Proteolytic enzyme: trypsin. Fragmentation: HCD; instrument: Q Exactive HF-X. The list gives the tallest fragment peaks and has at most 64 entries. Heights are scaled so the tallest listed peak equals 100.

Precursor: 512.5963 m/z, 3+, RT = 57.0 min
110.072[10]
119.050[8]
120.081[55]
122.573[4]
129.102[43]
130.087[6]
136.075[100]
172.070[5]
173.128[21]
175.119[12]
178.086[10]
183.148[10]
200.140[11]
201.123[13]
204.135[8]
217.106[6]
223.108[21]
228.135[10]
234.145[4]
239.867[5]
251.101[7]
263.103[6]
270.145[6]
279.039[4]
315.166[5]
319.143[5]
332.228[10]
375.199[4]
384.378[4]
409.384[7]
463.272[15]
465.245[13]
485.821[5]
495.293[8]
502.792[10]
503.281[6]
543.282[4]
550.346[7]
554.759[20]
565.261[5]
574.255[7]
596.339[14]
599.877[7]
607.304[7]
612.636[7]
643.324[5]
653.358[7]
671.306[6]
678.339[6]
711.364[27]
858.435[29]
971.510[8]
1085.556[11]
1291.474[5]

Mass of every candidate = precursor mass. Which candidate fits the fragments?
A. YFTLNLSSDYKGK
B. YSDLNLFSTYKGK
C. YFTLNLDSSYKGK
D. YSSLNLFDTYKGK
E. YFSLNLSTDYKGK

The peptide is YSSLNLFDTYKGK (D).

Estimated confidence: 0.99
Identified fragments: 136.075: imm(Y), 120.081: imm(F), 129.102: y1-H2O, 858.435: y7, 711.364: y6, 223.108: a2, 173.128: internal SL-CO, 596.339: y5, 201.123: internal SL, 1085.556: y9, 200.140: internal LN-CO, 332.228: y3, 228.135: internal LN, 204.135: y2, 495.293: y4, 971.510: y8, 251.101: b2, 678.339: b6, 130.087: y1-NH3, 263.103: internal FD, 565.261: b5, 315.166: internal SLN, 543.282: y9²⁺, 375.199: internal NLF